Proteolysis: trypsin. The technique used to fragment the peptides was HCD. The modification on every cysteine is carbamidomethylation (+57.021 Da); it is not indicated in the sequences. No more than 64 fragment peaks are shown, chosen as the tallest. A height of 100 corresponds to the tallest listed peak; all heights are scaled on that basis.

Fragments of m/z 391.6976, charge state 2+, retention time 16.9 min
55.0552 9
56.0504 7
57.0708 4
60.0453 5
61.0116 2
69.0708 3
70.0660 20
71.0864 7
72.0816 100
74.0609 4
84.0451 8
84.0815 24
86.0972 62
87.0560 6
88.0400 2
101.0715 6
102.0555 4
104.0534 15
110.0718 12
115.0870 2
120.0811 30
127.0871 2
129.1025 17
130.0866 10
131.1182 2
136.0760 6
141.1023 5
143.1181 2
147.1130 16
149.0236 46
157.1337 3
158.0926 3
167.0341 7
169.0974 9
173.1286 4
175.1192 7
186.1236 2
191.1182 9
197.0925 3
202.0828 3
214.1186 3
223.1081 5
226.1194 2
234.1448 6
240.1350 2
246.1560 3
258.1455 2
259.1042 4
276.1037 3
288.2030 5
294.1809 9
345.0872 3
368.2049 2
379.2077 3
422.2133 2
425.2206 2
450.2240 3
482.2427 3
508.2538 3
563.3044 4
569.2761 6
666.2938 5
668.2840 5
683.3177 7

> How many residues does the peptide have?
Its length is 7 residues.

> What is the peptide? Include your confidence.
VNSGMFK
Confidence: confident

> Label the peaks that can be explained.
- 72.0816: imm(V)
- 120.0811: imm(F)
- 84.0815: imm(K-NH3)
- 129.1025: y1-H2O
- 147.1130: y1
- 104.0534: imm(M)
- 130.0866: y1-NH3
- 294.1809: y2
- 683.3177: y6
- 87.0560: imm(N)
- 569.2761: y5
- 60.0453: imm(S)
- 666.2938: y6-NH3
- 259.1042: NSG internal
- 197.0925: b2-NH3
- 276.1037: SGM internal
- 214.1186: b2
- 482.2427: y4
- 186.1236: a2
- 425.2206: y3